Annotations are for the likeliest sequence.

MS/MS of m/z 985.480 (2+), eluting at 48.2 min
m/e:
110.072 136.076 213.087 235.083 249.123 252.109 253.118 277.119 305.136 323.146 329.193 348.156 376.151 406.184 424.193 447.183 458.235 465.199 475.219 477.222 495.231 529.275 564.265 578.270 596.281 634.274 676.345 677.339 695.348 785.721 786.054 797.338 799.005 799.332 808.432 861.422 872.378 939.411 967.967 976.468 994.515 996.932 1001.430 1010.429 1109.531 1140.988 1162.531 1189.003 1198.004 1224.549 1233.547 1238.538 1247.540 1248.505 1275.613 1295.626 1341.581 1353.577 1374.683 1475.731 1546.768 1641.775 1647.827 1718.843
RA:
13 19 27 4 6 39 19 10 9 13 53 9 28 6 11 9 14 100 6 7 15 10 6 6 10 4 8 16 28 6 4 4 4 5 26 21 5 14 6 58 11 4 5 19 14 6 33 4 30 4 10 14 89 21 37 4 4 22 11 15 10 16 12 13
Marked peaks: 329.193 [y3 +PGR] | 458.235 [y4 +E] | 529.275 [y5 +A] | 676.345 [y6 +F] | 861.422 [y8 +NA] | 1162.531 [y10 +WD] | 1275.613 [y11 +L] | 1374.683 [y12 +V] | 1475.731 [y13 +T] | 1546.768 [y14 +A] | 1647.827 [y15 +T] | 1718.843 [y16 +A] | 252.109 [b2 +HN] | 323.146 [b3 +A] | 424.193 [b4 +T] | 495.231 [b5 +A] | 596.281 [b6 +T] | 695.348 [b7 +V] | 808.432 [b8 +L] | 994.515 [b9 +W] | 1109.531 [b10 +D] | 1641.775 [b15] | 235.083 [b2-17] | 305.136 [b3-18] | 406.184 [b4-18] | 477.222 [b5-18] | 578.270 [b6-18] | 677.339 [b7-18] | 976.468 [precursor-18^2+] | 348.156 [internal FAE] | 110.072 [immonium H]
Ranking: {"HNATATVLWDNAFAEPGR": "very high"}
Molecular formula: C87H128N26O27
Theoretical neutral mass: 1968.9442 Da
Intensity explained: 51%
Protein: Signal transducer and activator of transcription 5A (STAT5A, P42229)
Protein positions: 476-493

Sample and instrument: The sample was prepared from Homo sapiens. Fragmentation: HCD.